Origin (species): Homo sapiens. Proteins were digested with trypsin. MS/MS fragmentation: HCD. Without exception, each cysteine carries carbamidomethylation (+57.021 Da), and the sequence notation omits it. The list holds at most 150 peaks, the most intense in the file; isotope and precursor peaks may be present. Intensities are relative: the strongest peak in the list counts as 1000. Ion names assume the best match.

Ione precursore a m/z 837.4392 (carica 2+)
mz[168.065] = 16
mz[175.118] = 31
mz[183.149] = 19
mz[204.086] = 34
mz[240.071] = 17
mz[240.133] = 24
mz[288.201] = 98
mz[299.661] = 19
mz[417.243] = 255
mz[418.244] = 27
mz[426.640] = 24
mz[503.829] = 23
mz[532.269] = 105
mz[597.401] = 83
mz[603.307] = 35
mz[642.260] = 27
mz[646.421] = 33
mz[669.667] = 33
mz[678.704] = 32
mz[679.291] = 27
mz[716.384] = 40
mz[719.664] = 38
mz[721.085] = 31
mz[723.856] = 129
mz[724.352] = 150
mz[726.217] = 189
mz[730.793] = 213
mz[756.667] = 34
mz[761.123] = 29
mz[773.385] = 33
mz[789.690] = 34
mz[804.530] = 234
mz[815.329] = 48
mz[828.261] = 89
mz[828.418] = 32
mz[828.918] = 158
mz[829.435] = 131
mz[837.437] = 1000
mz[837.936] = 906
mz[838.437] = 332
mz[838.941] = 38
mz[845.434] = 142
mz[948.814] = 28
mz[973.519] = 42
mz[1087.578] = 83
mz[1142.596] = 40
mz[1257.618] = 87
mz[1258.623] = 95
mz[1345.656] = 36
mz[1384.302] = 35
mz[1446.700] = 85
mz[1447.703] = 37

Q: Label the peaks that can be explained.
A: 175.118 (y1), 288.201 (y2), 417.243 (y3), 532.269 (y4), 603.307 (y5), 716.384 (y6), 845.434 (y7), 973.519 (y8), 1087.578 (y9), 1345.656 (y11), 1446.700 (y12), 723.856 (y12^2), 773.385 (y13^2), 829.435 (b7), 1142.596 (b10), 1257.618 (b11), 828.418 (prec-H2O^2), 828.918 (prec-NH3^2), 837.437 (prec^2), 418.244 (y3 isotope), 724.352 (y12^2 isotope), 837.936 (prec^2 isotope), 838.437 (prec^2 2nd isotope), 838.941 (prec^2 3rd isotope), 1258.623 (b11 isotope), 1447.703 (y12 isotope)

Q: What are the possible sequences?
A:
1) KVTEENKELAN[+0.9840]ELR (99%)

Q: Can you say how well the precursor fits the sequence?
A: Compared with the calculated m/z (837.4389), the error amounts to +0.4 ppm.

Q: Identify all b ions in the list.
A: b7, b10 and b11.